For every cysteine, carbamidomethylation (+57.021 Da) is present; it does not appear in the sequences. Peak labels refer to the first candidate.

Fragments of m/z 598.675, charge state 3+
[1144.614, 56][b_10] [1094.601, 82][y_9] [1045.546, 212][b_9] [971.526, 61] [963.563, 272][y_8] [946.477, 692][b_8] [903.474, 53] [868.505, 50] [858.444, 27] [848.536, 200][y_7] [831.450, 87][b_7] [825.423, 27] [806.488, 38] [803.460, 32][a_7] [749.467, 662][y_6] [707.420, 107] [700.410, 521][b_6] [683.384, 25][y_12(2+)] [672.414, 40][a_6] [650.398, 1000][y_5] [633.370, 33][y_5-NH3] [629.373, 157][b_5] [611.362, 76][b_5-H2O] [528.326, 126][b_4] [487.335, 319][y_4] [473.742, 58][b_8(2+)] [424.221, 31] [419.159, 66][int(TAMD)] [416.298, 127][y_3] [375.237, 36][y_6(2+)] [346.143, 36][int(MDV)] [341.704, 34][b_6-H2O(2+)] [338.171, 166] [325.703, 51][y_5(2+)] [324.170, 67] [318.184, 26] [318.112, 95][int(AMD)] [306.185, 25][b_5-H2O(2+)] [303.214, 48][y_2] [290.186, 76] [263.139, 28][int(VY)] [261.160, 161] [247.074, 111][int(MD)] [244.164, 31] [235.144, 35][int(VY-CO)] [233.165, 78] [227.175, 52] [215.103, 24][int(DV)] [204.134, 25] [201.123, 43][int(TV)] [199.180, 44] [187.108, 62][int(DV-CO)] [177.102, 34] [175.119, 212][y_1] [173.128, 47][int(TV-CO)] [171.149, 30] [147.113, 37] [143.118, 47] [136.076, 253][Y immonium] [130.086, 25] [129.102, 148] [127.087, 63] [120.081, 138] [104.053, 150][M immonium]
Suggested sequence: (carb)-RKTVTAMDVVYALKR
Confidence in the match: confident, 99%
Elemental formula: C78H136N24O22S
Share of listed intensity explained: 79%
Cleavages seen: 12 of 14
From protein: Histone H4 (H4C1, P62805)
Residues: 79-93
Observed mass: 1793.003 Da
Residues whose order the peaks leave open: R1-T3

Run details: Organism of origin: Homo sapiens. Conditions of this sample: clinical group: histologically normal; time: adult; material: CD4+ T cells; extract: SDS-PAGE gel protein fractionation; method: gel fractionation, LTQ Orbitrap Velos; fraction: 08. The proteins were cleaved with trypsin. The technique used to fragment the peptides was HCD.